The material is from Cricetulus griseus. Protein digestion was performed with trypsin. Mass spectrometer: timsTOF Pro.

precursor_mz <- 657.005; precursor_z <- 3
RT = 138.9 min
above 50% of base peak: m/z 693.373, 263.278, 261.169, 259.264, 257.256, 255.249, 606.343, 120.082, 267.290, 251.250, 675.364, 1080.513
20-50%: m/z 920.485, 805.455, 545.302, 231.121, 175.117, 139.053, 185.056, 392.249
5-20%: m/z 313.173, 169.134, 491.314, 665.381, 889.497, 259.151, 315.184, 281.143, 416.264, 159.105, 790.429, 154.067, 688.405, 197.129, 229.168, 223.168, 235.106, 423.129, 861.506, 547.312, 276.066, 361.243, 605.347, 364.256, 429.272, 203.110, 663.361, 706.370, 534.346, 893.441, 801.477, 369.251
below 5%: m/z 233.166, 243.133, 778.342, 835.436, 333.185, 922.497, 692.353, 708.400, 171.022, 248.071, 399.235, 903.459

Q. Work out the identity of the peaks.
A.
175.117: y1 +R
416.264: y3 +LQ
545.302: y4 +E
805.455: y6 +FL
920.485: y7 +D
1080.513: y8 +C(cam)
392.249: b1 +(tmtpro)-S
491.314: b2 +V
606.343: b3 +D
693.373: b4 +S
790.429: b5 +P
889.497: b6 +V
399.235: y3-NH3
903.459: y7-NH3
675.364: b4-H2O
364.256: a1
665.381: a4
861.506: a6
120.082: Imm-F

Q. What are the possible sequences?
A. (tmtpro)-SVDSPVC(cam)DFLELQR (confident)